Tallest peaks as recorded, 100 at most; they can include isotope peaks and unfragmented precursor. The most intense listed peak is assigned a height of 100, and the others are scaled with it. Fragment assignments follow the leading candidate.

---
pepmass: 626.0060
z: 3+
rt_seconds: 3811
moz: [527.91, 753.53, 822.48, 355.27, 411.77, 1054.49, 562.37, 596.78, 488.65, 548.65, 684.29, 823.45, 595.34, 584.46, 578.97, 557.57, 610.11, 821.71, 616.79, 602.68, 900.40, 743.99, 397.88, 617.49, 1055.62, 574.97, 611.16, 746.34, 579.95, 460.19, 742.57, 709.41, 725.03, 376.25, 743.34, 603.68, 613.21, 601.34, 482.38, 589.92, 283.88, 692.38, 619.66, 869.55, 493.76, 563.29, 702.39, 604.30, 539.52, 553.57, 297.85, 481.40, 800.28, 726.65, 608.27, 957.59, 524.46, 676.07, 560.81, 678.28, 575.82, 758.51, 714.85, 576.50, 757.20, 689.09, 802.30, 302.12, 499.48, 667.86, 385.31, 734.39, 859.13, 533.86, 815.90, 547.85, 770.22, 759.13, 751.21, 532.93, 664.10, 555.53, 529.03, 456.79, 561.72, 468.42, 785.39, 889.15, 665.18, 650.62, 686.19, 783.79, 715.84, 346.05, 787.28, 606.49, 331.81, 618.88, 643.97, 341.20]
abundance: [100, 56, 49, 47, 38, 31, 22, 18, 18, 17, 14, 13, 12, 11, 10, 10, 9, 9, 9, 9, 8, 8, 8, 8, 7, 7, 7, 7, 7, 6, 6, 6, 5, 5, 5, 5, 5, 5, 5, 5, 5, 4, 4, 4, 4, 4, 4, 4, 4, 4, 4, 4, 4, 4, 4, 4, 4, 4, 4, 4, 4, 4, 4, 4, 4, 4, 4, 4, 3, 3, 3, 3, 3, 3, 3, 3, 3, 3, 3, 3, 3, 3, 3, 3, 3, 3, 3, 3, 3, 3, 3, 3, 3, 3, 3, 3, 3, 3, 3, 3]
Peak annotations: 385.31 -> y3 +PLR, 684.29 -> y6 +GQN, 753.53 -> y7 +S(-h2o), 900.40 -> y8 +F, 1054.49 -> y10 +PG, 527.91 -> y10(2+), 584.46 -> y11(2+) +L, 595.34 -> b3 +(tmt)-DHI, 709.41 -> b4 +N, 355.27 -> b4(2+), 822.48 -> b5 +L, 411.77 -> b5(2+), 488.65 -> b7(2+) +PG, 562.37 -> b8(2+) +F, 596.78 -> b9(2+) +S(-h2o), 616.79 -> b10-17(2+) or b10-18(2+), 823.45 -> b5 isotope, 1055.62 -> y10 isotope
Peptide: (tmt)-DHINLPGFS(-h2o)GQNPLR - probable
Modified residues: a TMT 6/10/11-plex tag on the N-terminus and dehydration on S9
Chemical formula: C81[13C]4H131N24[15N]O23
Calculated monoisotopic mass: 1874.9954 Da
Precursor error: +0.4 ppm
Share of listed intensity explained: 56%
Species: Homo sapiens
Measured neutral mass: 1874.996 Da
Residues whose order the peaks leave open: D1-I3, P6-G7, G10-N12, P13-R15

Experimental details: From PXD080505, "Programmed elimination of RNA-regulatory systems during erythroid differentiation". Species in the dataset: Homo sapiens and Mus musculus. The sample: material: sorted blood reticulocytes; method: TMT multiplexed, SPS-MS3 with FAIMS; fraction: BPRP fraction 09. Cleavage enzyme: trypsin. The spectra were recorded with CID fragmentation. MS2 resolution: low (0.5 m/z tolerance).